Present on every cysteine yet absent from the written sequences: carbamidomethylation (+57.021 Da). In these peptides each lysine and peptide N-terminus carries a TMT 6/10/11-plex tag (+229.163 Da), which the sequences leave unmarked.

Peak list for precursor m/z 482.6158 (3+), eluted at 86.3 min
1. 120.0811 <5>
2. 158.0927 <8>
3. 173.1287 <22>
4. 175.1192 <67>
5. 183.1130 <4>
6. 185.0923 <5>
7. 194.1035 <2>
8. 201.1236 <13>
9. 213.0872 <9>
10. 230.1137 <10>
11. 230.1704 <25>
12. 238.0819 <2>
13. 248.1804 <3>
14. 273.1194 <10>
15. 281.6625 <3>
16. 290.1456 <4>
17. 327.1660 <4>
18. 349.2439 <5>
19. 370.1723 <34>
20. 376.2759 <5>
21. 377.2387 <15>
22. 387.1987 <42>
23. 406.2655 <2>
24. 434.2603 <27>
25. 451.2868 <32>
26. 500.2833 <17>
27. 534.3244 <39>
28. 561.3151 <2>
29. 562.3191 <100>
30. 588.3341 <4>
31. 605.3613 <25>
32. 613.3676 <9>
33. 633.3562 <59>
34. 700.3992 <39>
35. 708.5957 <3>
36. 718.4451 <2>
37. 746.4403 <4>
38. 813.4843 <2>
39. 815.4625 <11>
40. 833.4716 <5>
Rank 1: FGQAISLLPDR, 0.99
Modifications: only the fixed ones; Calculated mass: 1444.8241 Da; Precursor error: +1.0 ppm; Share of listed intensity explained: 90%; Protein match: Tetratricopeptide repeat protein 36 (Ttc36, Q8VBW8); Location: 71-81; Neutral mass: 1444.826 Da
Annotation: Imm-F (120.08), y_1-NH3 (158.09), internal-IS-CO (173.13), y_1 (175.12), internal-IS-H2O (183.11), internal-PD-CO (185.09), y_3(2+) (194.10), internal-IS (201.12), internal-PD (213.09), tag ion (230.17), y_2-NH3 (273.12), y_2 (290.15), a_1 (349.24), y_3-NH3 (370.17), b_1 (377.24), y_3 (387.20), a_2 (406.27), b_2 (434.26), y_4 (500.28), a_3 (534.32), b_3 (562.32), a_4 (605.36), y_5 (613.37), b_4 (633.36), y_6 (700.40), a_5 (718.45), b_5 (746.44), y_7 (813.48), b_6-H2O (815.46), b_6 (833.47)

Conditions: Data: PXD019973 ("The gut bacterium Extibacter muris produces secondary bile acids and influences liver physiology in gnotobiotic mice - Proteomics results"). Source organism: Mus musculus. Recorded for this sample: material: liver. Proteins were cut into peptides with trypsin. Tandem mass spectra were obtained on Q Exactive HF.